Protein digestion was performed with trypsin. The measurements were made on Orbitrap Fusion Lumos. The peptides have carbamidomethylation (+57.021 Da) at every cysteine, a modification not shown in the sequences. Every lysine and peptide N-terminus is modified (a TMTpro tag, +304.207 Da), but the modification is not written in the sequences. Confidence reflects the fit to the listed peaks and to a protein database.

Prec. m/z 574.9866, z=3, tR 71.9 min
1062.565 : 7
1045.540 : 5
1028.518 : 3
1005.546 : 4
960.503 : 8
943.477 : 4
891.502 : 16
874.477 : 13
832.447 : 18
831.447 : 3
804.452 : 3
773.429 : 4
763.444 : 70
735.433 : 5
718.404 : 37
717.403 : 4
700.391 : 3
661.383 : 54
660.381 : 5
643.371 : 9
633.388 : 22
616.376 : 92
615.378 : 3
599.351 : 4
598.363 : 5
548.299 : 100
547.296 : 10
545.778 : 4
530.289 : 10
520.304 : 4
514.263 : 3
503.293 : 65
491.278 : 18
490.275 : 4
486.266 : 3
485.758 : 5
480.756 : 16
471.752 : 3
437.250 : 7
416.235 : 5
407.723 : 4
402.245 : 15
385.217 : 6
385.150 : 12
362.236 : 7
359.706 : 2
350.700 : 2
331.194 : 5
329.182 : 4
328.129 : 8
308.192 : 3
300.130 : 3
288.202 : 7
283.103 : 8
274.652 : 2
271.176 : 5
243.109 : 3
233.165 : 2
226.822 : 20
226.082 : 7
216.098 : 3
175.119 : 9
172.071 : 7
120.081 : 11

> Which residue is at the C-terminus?
Arginine, i.e. R.

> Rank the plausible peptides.
GEGLGNQFLTNIR
Est. probability: 0.99

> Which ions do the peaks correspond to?
548.30 b3
616.38 y5
763.44 y6
503.29 y4
661.38 b4
718.40 b5
633.39 a4
832.45 b6
491.28 b2
891.50 y7
402.25 y3
874.48 y7-NH3
120.08 imm F
530.29 b3-H2O
175.12 y1
643.37 b4-H2O
960.50 b7
172.07 internal GN
437.25 y7-H2O++
362.24 b1
1062.57 y9
288.20 y2
385.22 y3-NH3
1045.54 y9-NH3
271.18 y2-NH3
598.36 y5-H2O
943.48 b7-NH3
1005.55 y8
520.30 a3
599.35 y5-NH3
329.18 internal LTN
700.39 b5-H2O
804.45 a6
243.11 internal NQ
300.13 internal GNQ
216.10 internal TN
486.27 y4-NH3